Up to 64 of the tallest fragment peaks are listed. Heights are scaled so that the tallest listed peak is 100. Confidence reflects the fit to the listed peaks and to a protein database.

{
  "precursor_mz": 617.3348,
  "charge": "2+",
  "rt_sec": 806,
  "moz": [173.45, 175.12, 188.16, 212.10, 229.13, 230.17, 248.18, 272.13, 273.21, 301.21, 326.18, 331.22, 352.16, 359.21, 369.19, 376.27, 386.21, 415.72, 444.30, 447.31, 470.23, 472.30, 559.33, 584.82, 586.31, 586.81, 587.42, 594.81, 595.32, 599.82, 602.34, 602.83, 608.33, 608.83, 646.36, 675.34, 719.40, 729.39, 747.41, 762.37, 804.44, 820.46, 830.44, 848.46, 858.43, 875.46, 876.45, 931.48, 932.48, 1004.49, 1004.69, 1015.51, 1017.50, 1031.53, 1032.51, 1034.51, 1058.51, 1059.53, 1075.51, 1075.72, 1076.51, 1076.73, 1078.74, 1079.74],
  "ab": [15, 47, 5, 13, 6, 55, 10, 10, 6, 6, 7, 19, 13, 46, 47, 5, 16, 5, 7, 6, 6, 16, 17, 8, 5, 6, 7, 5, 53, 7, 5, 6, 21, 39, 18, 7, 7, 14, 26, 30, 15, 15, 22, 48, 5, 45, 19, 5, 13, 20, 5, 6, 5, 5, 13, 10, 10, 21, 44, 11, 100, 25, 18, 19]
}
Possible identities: {"[TMT6plex]-ELSSTTPNR": 0.99}
Mods: a TMT 6/10/11-plex tag on the N-terminus; Elemental formula: C48[13C]4H89N14[15N]O19; Theoretical neutral mass: 1232.6564 Da; Error: -1.1 ppm; Share of listed intensity explained: 50%; Cleavages seen: 7 of 8; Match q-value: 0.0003
Annotated peaks: 175.12 is y1, 212.10 is int PN, 230.17 is whole tag, 272.13 is y2-NH3, 331.22 is a1, 359.21 is b1, 369.19 is y3-NH3, 386.21 is y3, 444.30 is a2, 470.23 is y4-NH3, 472.30 is b2, 559.33 is b3, 608.33 is precursor-H2O 2+, 608.83 is precursor-NH3 2+, 646.36 is b4, 675.34 is y6, 747.41 is b5, 762.37 is y7, 820.46 is a6, 830.44 is b6-H2O, 848.46 is b6, 858.43 is y8-NH3, 875.46 is y8

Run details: The origin of the sample is Arabidopsis thaliana. Conditions of this sample: material: seedling. Digestion of the proteins employed trypsin. Tandem mass spectra were obtained on Q Exactive by means of HCD fragmentation.